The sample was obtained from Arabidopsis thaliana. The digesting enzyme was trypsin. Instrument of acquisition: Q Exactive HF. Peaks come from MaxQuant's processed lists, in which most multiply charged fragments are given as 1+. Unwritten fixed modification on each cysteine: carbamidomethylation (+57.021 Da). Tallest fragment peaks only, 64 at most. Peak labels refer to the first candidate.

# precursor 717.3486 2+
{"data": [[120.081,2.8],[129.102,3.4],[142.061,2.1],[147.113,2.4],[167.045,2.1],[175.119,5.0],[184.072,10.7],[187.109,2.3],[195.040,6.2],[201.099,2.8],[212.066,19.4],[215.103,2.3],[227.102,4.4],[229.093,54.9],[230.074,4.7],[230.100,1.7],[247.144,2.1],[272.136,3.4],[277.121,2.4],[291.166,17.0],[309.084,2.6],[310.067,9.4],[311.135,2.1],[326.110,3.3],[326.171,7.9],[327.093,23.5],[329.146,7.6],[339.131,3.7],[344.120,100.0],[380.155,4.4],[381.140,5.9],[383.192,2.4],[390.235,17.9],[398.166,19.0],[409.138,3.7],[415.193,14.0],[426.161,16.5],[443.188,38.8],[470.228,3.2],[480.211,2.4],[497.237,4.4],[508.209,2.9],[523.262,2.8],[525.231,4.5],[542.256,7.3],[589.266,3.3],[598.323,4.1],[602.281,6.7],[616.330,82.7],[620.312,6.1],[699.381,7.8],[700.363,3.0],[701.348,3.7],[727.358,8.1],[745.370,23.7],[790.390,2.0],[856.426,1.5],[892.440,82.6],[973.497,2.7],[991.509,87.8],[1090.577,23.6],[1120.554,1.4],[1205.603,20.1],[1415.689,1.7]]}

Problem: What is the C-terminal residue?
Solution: The residue is lysine (K).

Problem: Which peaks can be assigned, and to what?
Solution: y(1) = 147.11, y(3) = 291.17, y(4) = 390.24, y(6) = 616.33, y(7) = 745.37, y(8) = 892.44, y(9) = 991.51, y(10) = 1090.58, y(11) = 1205.60, b(2) = 229.09, b(3) = 344.12, b(4) = 443.19, b(5) = 542.26, y(1)-H2O = 129.10, y(6)-H2O = 598.32, y(7)-H2O = 727.36, y(9)-H2O = 973.50, b(2)-NH3 = 212.07, b(3)-H2O = 326.11, b(3)-NH3 = 327.09, b(4)-NH3 = 426.16, b(5)-NH3 = 525.23, a(2) = 201.10, a(4) = 415.19, int(DV-CO) = 187.11, int(DV) = 215.10, int(EP) = 227.10, int(VF) = 247.14, int(PEV) = 326.17, int(NDV) = 329.15, int(PEVG) = 383.19, int(PEVGS) = 470.23, Imm-F = 120.08

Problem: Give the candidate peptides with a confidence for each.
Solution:
1) NNDVVFEPEVGSK (almost certain)